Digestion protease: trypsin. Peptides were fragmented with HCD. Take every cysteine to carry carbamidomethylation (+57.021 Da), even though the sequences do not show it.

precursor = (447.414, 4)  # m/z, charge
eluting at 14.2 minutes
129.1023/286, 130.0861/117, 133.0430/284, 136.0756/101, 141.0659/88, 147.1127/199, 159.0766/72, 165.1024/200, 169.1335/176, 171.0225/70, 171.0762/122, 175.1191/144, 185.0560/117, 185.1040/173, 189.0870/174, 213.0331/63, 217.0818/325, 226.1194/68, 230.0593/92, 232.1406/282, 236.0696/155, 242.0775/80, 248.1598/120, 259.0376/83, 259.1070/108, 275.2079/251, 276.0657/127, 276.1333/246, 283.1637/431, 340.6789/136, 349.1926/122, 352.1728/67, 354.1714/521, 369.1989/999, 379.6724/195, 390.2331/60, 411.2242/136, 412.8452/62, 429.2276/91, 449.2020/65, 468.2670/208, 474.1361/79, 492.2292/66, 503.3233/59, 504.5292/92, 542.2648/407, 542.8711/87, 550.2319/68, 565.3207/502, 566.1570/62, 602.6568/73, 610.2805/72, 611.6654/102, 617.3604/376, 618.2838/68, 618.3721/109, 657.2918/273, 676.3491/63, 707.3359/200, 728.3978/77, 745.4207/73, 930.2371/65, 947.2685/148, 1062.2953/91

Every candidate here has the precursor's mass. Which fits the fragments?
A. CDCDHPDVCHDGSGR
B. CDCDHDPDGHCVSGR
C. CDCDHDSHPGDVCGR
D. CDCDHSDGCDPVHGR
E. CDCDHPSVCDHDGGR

It's D: CDCDHSDGCDPVHGR.

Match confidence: 99%
Identified fragments:
mz,ion
369.20,y3
565.32,y5
283.16,y5^2
133.04,a1
232.14,y2
468.27,y4
185.10,y3^2
947.27,b8
175.12,y1
340.68,y6^2
276.07,b2
611.67,b10^2
504.53,y13^3
542.87,y14^3
474.14,b8^2
602.66,b10-H2O^2
550.23,y10^2
352.17,y3-NH3
449.20,y8^2
412.85,y11^3